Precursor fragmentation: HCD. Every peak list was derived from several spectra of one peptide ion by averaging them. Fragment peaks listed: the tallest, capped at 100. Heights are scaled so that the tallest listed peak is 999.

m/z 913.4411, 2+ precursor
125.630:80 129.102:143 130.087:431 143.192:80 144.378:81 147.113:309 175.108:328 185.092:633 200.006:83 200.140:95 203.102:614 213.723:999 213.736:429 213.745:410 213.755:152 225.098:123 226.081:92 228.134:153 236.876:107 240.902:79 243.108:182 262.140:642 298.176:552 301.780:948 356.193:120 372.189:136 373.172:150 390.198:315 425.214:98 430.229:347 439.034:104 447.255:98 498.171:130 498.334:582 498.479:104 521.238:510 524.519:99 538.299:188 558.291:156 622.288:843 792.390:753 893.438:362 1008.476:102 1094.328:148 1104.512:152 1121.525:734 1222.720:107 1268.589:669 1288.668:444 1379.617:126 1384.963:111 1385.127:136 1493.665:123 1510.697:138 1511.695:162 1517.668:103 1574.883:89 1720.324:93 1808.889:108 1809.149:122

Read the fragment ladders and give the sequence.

The neutral mass is 1824.868 Da for the 2+ precursor at m/z 913.4411.

y-ion ladder, read starting at the C-terminus, from H2O plus a proton (19.018):
y1 147.113: +128.095 = K
y2 262.140: +115.027 = D
y3 390.198: +128.058 = Q
y4 521.238: +131.040 = M
y5 622.288: +101.050 = T
y7 792.390: +170.102 = tentatively A + V, or G + L/I, order unknown
y8 893.438: +101.048 = T
y10 1121.525: +228.087 = tentatively M + P, or N + N, order unknown
y11 1268.589: +147.064 = F
y13 1510.697: +242.108 = tentatively E + L/I, or N + Q, order unknown
What remains between the final y ion and the whole peptide (MH+)? 315.18 = a gap (residues unknown)

We read the b series from the N-terminus, starting from a proton (1.007):
b2 203.102: +202.095 = tentatively A + M, or C + V, or T + T, order unknown
b4 430.229: +227.127 = tentatively A + R, or L/I + N, or Q + V, order unknown
b5 558.291: +128.062 = Q

The complement of y 1510.697 lies 113.08 from b 203.102: L/I
The complement of y 1510.697 lies 114.04 from b 430.229: N

Result: [gap 202.095]LNQF[gap 228.087]T[gap 170.102]TMQDK, incomplete where a mass is shown. Leu and Ile weigh the same, so both are written L.

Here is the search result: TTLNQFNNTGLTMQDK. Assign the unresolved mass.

TT accounts for the 202.095 gap (calc. 202.095).
NN accounts for the 228.087 gap (calc. 228.086).
GL accounts for the 170.102 gap (calc. 170.106).
Whole peptide: calculated 1824.868 Da, measured 1824.868.

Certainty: 0.99
Peaks accounted for: y1-H2O 129.102 | y1-NH3 130.087 | y1 147.113 | a2 175.108 | b2-H2O 185.092 | int LN-CO 200.140 | b2 203.102 | int LN 228.134 | int NQ 243.108 | y2 262.140 | b3-H2O 298.176 | int LNQ 356.193 | y3-H2O 372.189 | y3-NH3 373.172 | y3 390.198 | b4 430.229 | y4 521.238 | b5 558.291 | y5 622.288 | y7 792.390 | y8 893.438 | y10 1121.525 | y11 1268.589 | y12-NH3 1379.617 | y13-NH3 1493.665 | y13 1510.697 | y13 isotope 1511.695